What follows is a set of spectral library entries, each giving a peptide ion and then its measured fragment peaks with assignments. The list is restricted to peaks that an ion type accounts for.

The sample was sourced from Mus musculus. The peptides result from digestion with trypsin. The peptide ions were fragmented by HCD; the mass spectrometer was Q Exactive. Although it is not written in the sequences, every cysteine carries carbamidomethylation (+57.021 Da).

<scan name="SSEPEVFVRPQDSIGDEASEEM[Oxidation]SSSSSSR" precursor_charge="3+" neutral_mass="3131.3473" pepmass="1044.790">
<mz>120.08 157.06 175.12 286.10 326.17 436.21 523.25 610.28 611.27 697.31 728.40 780.35 844.34 909.39 973.38 1031.52 1038.43 1102.43 1125.47 1179.01 1189.46 1196.51 1220.55 1252.55 1260.50 1383.14 1389.53 1415.14 1440.68 1561.58</mz>
<abundance>474 626 641 558 701 285 341 502 361 1000 305 394 633 671 694 413 266 469 855 274 802 522 484 560 511 869 294 616 358 268</abundance>
<assignment>"imm F" "b2-H2O+" "y1+" "b3-H2O+" "PEV internal" "y4+" "y5+" "y6+" "b6-H2O+" "y7+" "PEVFVR internal" "y8-CH4SO+" "y8+" "y9-CH4SO+" "y9+" "b9+" "y10-CH4SO+" "y10+" "y11-CH4SO+" "y22++" "y11+" "y12-CH4SO+" "y23-CH4SO++" "y23++" "y12+" "y26-CH4SO++" "y13+" "y26++" "b13-H2O+" "y15+"</assignment>
</scan>
Confidence: firm

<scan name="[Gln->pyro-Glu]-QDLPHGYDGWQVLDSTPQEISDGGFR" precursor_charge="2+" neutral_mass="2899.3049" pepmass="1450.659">
<mz>175.12 207.12 235.12 436.23 473.18 546.27 551.26 570.23 574.26 631.28 638.29 751.37 766.35 794.35 880.42 909.38 966.40 1105.53 1152.48 1206.57 1233.07 1280.53 1281.56 1293.60 1379.59 1408.63 1492.70 1521.71 1607.70 1620.78 1731.80 1748.84 2020.88 2106.94 2327.05 2328.04</mz>
<abundance>180 347 139 1000 43 345 44 87 442 323 251 91 87 245 88 562 211 716 196 76 48 354 214 756 177 259 77 423 203 232 61 79 63 73 72 143</abundance>
<assignment>"y1+" "PH-CO internal" "PH internal" "y4+" "HGYD internal" "a5+" "y5+" "PHGYD internal" "b5+" "b6+" "y6+" "y7+" "a7+" "b7+" "y8+" "b8+" "b9+" "y10+" "b10+" "y11+" "b22++" "b11+" "b24-NH3++" "y12+" "b12+" "y13+" "b13+" "y14+" "b14+" "y15+" "y16-NH3+" "y16+" "b18+" "y19+" "y21+" "y21+ isotope"</assignment>
</scan>
Confidence: firm

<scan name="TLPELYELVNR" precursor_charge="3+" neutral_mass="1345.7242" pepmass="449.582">
<mz>136.08 158.09 175.12 187.14 199.11 215.14 227.10 272.13 289.16 293.11 340.19 388.23 406.19 423.23 501.31 612.34 630.35 793.42 906.50 1035.55</mz>
<abundance>803 81 730 1000 334 172 759 102 218 90 339 413 54 58 430 96 240 84 160 71</abundance>
<assignment>"imm Y" "y1-NH3+" "y1+" "a2+" "PE-CO internal" "b2+" "PE internal" "y2-NH3+" "y2+" "YE internal" "LPE internal" "y3+" "ELY internal" "b4-H2O+" "y4+" "y5-H2O+" "y5+" "y6+" "y7+" "y8+"</assignment>
</scan>
Confidence: firm